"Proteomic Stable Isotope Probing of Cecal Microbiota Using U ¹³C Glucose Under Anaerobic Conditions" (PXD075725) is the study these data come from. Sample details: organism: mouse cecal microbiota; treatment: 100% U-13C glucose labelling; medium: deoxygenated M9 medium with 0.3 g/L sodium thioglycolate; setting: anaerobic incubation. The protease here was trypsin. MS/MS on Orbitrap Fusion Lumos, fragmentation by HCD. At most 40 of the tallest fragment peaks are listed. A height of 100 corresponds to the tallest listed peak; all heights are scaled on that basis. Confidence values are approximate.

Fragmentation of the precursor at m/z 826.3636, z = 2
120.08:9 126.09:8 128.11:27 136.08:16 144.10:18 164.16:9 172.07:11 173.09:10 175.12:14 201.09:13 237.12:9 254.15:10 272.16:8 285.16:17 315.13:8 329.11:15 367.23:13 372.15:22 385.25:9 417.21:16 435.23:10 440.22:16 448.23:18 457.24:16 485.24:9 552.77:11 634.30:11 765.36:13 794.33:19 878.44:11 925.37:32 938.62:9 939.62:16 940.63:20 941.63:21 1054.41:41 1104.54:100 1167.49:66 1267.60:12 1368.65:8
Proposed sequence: AENGILEMC(+57.02)ADSWR, high
Modified residues: carbamidomethylation on C9; Chemical formula: C68H106N20O24S2; Theoretical neutral mass: 1650.7130 Da; Precursor error: -0.2 ppm; Backbone bonds with an ion: 10 of 13; Observed mass: 1650.713 Da; Residues whose order the peaks leave open: A1-E2, A10-D11, S12-W13
Peak annotations: y1 (175.12) | y3 (448.23) | y5 (634.30) | y6 (794.33) | y7 (925.37) | y8 (1054.41) | y9 (1167.49) | b2 (201.09) | b3 (315.13) | b4 (372.15) | b5 (485.24) | a2 (173.09) | a5 (457.24) | internal NGI (285.16)